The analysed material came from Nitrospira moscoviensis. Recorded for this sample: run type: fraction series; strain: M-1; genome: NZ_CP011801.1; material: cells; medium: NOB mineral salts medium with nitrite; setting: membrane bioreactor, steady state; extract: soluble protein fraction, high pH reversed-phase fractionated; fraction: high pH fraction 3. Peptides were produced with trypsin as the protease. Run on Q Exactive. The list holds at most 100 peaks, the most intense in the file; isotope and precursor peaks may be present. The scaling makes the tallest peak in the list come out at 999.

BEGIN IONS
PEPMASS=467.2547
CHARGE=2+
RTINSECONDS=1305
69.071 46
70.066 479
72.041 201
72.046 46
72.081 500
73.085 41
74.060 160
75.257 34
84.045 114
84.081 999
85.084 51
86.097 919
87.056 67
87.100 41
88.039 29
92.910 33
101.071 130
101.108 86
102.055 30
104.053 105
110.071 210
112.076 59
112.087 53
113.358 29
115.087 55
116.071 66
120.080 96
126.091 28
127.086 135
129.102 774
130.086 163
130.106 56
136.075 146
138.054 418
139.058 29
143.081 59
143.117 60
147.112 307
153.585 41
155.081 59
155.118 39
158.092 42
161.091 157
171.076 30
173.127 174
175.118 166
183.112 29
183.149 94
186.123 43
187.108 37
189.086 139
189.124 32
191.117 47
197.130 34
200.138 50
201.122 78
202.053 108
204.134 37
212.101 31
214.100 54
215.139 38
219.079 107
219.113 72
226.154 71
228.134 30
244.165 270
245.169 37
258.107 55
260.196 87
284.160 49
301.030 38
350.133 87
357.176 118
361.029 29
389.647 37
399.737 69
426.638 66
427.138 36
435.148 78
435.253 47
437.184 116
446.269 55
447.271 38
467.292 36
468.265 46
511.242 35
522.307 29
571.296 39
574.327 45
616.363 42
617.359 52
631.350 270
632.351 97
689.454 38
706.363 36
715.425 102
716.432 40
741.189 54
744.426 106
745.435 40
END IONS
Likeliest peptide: AM[Oxidation]VEQVLK
Confidence: 0.95
Mods: oxidation on M2 | Monoisotopic mass: 932.5001 Da | Precursor error: -5.6 ppm | Matched intensity: 46% | Backbone bonds with an ion: 5 of 7 | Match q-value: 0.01 | Protein match: 3-oxoacyl-[acyl-carrier-protein] reductase (fabG, A0A0K2G836) | Protein positions: 71-78 | Species: Nitrospira moscoviensis
Interpreted peaks:
72.081: imm. V
73.085: imm. V+i
84.045: imm. E-H2O
84.081: imm. K-NH3
85.084: imm. K-NH3+i
86.097: imm. L/I
87.100: imm. L/I+i
101.071: imm. Q
101.108: imm. K
102.055: imm. E
104.053: imm. M
129.102: y1-H2O
130.086: y1-NH3
130.106: y1-H2O+i
147.112: y1
155.081: b2-CH4SO
219.079: b2
244.165: y4(2+)
260.196: y2
357.176: int VEQ
616.363: y5
715.425: y6
716.432: y6+i